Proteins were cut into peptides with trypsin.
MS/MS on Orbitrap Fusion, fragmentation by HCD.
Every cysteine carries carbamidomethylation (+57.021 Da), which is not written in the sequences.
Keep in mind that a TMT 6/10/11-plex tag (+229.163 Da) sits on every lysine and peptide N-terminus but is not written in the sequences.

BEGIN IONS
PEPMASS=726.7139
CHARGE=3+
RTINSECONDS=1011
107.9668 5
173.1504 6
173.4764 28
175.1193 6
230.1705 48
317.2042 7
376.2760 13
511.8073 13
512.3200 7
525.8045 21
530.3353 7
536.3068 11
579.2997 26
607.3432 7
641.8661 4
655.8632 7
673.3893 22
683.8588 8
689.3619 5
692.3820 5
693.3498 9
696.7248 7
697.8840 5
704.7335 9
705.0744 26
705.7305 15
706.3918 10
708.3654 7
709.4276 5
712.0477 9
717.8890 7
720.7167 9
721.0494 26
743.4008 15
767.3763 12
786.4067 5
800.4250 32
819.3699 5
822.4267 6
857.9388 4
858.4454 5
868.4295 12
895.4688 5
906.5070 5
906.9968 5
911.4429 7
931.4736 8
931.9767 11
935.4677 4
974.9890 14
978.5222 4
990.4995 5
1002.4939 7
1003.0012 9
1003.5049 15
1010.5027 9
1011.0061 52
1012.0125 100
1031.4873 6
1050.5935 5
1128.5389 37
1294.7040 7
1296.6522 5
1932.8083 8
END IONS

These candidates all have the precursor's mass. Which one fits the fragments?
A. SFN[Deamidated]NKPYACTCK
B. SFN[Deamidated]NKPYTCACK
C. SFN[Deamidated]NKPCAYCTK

B

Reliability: 98%
Assignments: 230.1705 intact tag, 317.2042 b1, 376.2760 y1, 525.8045 b5^2+, 536.3068 y2, 579.2997 b3, 607.3432 y3, 655.8632 b7^2+, 693.3498 b4, 697.8840 b8-NH3^2+, 706.3918 b8^2+, 720.7167 precursor-H2O^3+, 721.0494 precursor-NH3^3+, 743.4008 y8^2+, 767.3763 y4, 786.4067 b9^2+, 800.4250 y9^2+, 857.9388 y10^2+, 858.4454 y10^2+ 13C, 868.4295 y5, 931.4736 y11^2+, 931.9767 y11^2+ 13C, 1031.4873 y6, 1050.5935 b5, 1128.5389 y7